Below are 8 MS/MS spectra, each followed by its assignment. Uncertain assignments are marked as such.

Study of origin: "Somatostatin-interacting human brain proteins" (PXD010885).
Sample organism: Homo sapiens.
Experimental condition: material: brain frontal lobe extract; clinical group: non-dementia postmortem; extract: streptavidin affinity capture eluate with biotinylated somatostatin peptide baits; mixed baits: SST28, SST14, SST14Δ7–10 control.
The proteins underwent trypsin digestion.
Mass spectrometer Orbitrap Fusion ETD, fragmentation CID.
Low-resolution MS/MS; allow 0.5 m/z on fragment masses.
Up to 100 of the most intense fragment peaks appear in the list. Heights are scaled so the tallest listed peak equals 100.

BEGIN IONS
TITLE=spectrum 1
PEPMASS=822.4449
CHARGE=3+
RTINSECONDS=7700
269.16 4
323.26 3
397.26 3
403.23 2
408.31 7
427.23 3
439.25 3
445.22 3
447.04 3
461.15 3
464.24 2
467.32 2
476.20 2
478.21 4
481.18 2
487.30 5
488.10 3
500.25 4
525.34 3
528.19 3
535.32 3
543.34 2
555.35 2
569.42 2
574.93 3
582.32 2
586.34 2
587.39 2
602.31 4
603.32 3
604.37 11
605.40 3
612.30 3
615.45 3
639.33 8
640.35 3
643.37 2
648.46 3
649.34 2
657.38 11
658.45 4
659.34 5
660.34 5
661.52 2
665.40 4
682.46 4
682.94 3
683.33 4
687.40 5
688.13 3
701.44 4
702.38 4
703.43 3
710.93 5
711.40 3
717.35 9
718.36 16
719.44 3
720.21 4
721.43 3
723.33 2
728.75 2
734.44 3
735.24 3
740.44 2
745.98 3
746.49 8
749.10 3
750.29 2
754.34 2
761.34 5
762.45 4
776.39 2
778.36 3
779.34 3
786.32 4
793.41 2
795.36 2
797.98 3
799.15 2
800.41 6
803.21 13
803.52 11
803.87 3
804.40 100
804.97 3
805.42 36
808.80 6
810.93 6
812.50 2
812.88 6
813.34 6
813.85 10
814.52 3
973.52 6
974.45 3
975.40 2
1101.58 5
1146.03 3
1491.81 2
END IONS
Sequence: [+304.2054]-SNFSLAILNVGAPAAGM[+15.9949]NAAVR at M+1
Certainty: 0.60
Fragment annotation:
- y7, 734.44
- y10, 973.52
- y12, 1101.58
- b4, 740.44
- b12, 1491.81
- b12²⁺, 746.49
- y7-NH3, 717.35
- y10 iso1, 974.45

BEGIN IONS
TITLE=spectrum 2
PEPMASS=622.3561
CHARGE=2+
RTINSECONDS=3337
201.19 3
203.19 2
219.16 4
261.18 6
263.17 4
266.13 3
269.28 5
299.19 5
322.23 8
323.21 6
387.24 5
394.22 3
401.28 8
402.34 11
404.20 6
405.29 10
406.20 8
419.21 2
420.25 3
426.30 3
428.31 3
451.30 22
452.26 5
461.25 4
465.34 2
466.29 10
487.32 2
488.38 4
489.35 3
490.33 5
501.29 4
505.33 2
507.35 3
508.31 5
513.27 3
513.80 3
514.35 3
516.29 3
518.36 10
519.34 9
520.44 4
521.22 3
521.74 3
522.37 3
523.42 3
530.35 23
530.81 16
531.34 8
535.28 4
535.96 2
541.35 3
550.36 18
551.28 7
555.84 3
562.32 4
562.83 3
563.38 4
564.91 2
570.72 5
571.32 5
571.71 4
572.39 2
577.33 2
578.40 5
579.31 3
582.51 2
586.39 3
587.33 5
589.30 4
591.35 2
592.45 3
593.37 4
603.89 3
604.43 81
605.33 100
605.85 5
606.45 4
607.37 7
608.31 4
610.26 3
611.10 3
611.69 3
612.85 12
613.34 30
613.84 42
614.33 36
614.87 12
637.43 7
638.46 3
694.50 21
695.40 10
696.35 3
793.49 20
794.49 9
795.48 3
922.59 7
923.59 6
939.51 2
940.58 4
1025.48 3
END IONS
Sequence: LAHEVGWK[+304.2054]
Certainty: 0.98
Mass error: -4.1 ppm
Order not shown by the fragments: L1-A2, E4-V5, W7-K8
Fragment annotation:
- y2, 637.43
- y3, 694.50
- y5, 922.59
- y6²⁺, 530.35
- b3, 322.23
- b5, 550.36
- b6, 607.37
- b4 or y1, 451.30
- y4 or b7, 793.49
- precursor-H2O²⁺, 613.34
- precursor-NH3²⁺, 614.33
- b5 iso1, 551.28
- y2 iso1, 638.46
- y3 iso1, 695.40

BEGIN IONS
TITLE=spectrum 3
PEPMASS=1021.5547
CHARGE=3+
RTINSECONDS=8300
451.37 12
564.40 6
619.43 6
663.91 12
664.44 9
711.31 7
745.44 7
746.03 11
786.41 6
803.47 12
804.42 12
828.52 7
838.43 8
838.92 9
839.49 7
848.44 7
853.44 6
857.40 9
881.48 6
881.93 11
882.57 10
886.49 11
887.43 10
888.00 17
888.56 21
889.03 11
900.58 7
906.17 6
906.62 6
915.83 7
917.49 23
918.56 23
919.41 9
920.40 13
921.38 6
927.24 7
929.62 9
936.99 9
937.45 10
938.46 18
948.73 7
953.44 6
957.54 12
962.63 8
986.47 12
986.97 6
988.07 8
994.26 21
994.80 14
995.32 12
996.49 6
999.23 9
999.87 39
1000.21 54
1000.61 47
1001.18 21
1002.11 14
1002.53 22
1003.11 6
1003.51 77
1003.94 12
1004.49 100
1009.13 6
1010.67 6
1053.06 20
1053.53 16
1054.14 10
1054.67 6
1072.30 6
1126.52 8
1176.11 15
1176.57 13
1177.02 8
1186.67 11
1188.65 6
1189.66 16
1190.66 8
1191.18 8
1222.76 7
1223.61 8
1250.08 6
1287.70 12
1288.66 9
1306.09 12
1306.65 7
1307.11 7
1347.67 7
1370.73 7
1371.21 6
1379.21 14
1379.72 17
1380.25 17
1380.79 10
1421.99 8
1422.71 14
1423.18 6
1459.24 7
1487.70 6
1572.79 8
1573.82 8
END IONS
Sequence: [+304.2054]-SINPLGGFVHYGEVTNDFVM[+15.9949]LK[+304.2054] at M+1
Certainty: 0.98
Order not shown by the fragments: S1-N3, P4-G6, G7-V9, G12-E13, N16-D17
Fragment annotation:
- y1, 451.37
- y2, 564.40
- y3, 711.31
- y5, 957.54
- y7, 1186.67
- y8, 1287.70
- y11, 1572.79
- y13²⁺, 937.45
- b3, 619.43
- b6, 886.49
- b9, 1189.66
- b10²⁺, 663.91
- b13²⁺, 838.92
- b14²⁺, 888.00
- b15²⁺, 938.46
- b17²⁺, 1053.06
- b18²⁺, 1126.52
- b19²⁺, 1176.11
- b21²⁺, 1306.09
- b15-H2O²⁺, 929.62
- y14²⁺ or b16-H2O²⁺, 986.47
- b9 iso1, 1190.66
- y8 iso1, 1288.66
- y11 iso1, 1573.82

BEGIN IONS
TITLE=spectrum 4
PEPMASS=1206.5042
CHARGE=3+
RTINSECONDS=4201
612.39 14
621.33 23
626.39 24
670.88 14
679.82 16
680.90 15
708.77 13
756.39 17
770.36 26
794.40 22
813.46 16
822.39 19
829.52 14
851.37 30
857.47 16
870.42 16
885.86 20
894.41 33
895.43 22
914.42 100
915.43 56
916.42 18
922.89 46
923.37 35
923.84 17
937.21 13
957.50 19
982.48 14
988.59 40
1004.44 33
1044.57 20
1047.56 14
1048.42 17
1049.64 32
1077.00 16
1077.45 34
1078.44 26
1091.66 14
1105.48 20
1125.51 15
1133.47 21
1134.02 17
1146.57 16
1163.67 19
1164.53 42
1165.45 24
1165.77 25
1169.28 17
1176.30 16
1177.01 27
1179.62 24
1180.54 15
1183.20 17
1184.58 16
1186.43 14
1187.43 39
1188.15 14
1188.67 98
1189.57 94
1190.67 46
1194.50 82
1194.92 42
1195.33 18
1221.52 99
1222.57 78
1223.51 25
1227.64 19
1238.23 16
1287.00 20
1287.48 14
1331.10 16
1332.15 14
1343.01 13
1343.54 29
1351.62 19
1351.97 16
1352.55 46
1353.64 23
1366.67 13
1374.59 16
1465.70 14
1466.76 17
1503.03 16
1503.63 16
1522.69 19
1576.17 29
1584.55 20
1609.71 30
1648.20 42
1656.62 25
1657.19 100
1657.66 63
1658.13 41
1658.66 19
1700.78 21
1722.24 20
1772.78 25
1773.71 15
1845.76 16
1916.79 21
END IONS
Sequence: [+304.2054]-GSYGSGGSSYGSGGGSYGSGGGGGGHGSYGSGSSSGGYR at M+1
Certainty: 0.99
Order not shown by the fragments: G1-S2, G4-S5, Y10-G11, G32-S33, S34-R39
Fragment annotation:
- y6, 626.39
- y8, 770.36
- y9, 857.47
- y10, 914.42
- y11, 1077.45
- y12, 1164.53
- y13, 1221.52
- y14²⁺, 679.82
- y19²⁺, 822.39
- y20, 1700.78
- y21²⁺, 894.41
- y22²⁺, 922.89
- y23²⁺, 1004.44
- y24²⁺, 1048.42
- y27²⁺, 1133.47
- y28²⁺, 1177.01
- y30²⁺, 1287.00
- y36²⁺, 1503.03
- y37²⁺, 1584.55
- b3, 612.39
- b5, 756.39
- b6, 813.46
- b7, 870.42
- b8, 957.50
- b12, 1351.62
- b14, 1465.70
- b15, 1522.69
- b16, 1609.71
- b17, 1772.78
- b19, 1916.79
- b29²⁺, 1352.55
- b9 or b22²⁺, 1044.57
- y10 iso1, 915.43
- y11 iso1, 1078.44
- y12 iso1, 1165.45
- y13 iso1, 1222.57
- b17 iso1, 1773.71

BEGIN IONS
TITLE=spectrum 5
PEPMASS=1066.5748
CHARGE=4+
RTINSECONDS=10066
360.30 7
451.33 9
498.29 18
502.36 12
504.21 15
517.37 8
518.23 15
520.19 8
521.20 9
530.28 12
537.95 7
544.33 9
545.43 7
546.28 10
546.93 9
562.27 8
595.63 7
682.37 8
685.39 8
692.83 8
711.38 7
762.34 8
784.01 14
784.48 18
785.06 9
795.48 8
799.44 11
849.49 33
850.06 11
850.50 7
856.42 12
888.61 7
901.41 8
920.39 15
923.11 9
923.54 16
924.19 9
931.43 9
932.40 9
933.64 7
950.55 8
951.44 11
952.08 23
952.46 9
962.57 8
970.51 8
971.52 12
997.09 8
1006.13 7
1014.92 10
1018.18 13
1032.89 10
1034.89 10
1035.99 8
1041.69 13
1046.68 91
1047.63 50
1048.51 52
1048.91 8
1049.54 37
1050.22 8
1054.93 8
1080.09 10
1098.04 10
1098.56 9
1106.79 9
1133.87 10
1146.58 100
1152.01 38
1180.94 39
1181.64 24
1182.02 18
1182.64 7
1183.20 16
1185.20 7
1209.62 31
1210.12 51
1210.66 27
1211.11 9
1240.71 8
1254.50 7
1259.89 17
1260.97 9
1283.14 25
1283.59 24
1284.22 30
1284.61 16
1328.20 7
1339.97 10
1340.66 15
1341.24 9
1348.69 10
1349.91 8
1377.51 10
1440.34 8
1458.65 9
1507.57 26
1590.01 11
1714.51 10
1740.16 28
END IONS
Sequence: no confident match

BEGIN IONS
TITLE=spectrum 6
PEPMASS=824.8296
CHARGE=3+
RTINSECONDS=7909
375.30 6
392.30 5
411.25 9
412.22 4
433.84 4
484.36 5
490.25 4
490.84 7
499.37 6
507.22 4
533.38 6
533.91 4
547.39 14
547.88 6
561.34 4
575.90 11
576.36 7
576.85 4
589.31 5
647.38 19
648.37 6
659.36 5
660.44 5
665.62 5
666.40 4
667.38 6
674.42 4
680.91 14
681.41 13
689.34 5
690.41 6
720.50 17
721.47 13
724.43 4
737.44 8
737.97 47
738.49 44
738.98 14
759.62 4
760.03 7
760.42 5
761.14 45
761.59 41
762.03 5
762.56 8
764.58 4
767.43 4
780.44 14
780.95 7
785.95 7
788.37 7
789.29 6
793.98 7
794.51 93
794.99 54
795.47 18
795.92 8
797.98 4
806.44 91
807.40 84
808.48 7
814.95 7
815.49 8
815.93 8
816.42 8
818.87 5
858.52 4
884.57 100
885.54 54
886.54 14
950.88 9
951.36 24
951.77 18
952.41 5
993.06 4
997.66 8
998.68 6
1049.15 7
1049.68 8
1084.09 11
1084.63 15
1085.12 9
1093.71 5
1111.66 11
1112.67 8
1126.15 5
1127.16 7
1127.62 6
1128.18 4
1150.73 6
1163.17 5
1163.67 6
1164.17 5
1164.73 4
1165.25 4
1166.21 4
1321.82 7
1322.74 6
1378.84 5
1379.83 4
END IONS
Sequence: [+304.2054]-K[+304.2054]EGGLGPLNIPLLADVTR at M+1
Certainty: 0.65
Runners-up: [+304.2054]-K[+304.2054]EGGLGPLN[+0.9840]IPLLADVTR (0.20)
Deamidation and a 13C precursor both add about 1 Da.
Fragment annotation for the leading candidate:
- y3, 375.30
- y4, 490.25
- y5, 561.34
- y6, 674.42
- y8, 884.57
- y9, 997.66
- y9²⁺, 499.37
- y10, 1111.66
- y12, 1321.82
- y13, 1378.84
- b6, 1150.73
- b6²⁺, 575.90
- b9²⁺, 737.97
- b10²⁺, 794.51
- b5²⁺ or y10-H2O²⁺, 547.39
- b8²⁺ or y13-H2O²⁺, 680.91
- b1 or y14-H2O²⁺, 737.44
- y8 iso1, 885.54
- y9 iso1, 998.68
- y10 iso1, 1112.67
- y12 iso1, 1322.74
- y13 iso1, 1379.83

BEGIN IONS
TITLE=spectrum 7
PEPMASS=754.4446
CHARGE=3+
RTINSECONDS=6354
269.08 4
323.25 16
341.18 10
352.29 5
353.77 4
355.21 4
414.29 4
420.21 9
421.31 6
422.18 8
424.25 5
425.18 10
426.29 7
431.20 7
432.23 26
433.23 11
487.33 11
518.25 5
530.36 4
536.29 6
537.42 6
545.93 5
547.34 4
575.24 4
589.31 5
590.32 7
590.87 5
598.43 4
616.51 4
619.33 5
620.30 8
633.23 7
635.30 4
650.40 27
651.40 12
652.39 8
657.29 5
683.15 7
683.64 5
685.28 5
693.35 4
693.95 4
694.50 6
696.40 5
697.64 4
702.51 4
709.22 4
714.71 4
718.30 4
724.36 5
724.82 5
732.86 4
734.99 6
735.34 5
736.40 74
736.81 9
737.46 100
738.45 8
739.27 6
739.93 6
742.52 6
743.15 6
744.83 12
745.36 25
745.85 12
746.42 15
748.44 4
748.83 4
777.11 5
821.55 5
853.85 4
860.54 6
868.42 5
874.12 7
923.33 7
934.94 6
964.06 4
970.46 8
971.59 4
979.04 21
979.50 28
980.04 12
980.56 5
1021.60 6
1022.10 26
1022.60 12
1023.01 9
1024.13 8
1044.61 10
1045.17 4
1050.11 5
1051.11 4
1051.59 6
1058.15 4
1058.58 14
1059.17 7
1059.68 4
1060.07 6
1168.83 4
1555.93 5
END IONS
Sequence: TLNNK[+304.2054]FASFIDK[+304.2054]VR
Certainty: 0.75
Fragment annotation:
- y4, 821.55
- y7, 1168.83
- y8²⁺, 620.30
- y9²⁺, 693.95
- b6, 1022.60
- b7²⁺, 547.34
- b8²⁺, 590.87
- b11, 1555.93
- b4-H2O, 425.18

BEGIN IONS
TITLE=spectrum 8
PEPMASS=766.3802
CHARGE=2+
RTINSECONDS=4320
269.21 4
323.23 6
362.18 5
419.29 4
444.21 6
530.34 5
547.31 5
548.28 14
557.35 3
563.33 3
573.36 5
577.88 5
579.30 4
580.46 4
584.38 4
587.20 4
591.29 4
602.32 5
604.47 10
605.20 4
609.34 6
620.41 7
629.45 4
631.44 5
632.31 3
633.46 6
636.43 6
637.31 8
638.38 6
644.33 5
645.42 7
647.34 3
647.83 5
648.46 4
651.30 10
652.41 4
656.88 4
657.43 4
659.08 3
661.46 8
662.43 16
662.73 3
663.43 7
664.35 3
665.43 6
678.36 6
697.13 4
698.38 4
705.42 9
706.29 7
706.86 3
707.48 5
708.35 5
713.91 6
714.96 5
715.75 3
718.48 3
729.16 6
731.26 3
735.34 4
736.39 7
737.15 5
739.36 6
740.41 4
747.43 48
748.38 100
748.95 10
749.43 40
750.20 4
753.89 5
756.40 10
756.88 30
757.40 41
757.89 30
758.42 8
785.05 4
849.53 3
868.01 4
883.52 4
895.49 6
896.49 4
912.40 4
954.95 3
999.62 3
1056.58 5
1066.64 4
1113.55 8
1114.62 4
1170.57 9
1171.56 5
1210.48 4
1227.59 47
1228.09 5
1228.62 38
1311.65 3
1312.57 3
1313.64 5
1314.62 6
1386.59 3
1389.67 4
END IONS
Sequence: [+304.2054]-GGGGSFGAGGGFGSR
Certainty: 0.99
Mass error: -1.5 ppm
Order not shown by the fragments: F6-A8, F12-R15
Fragment annotation:
- y6, 580.46
- y7, 637.31
- y10, 912.40
- y11, 999.62
- y12, 1056.58
- y13, 1113.55
- y14, 1170.57
- b1, 362.18
- b2, 419.29
- b11, 1066.64
- y6-NH3, 563.33
- y9-NH3, 748.38
- y13-H2O²⁺, 548.28
- b5-H2O, 602.32
- a6, 739.36
- precursor-H2O²⁺, 757.40
- y13 iso1, 1114.62
- y14 iso1, 1171.56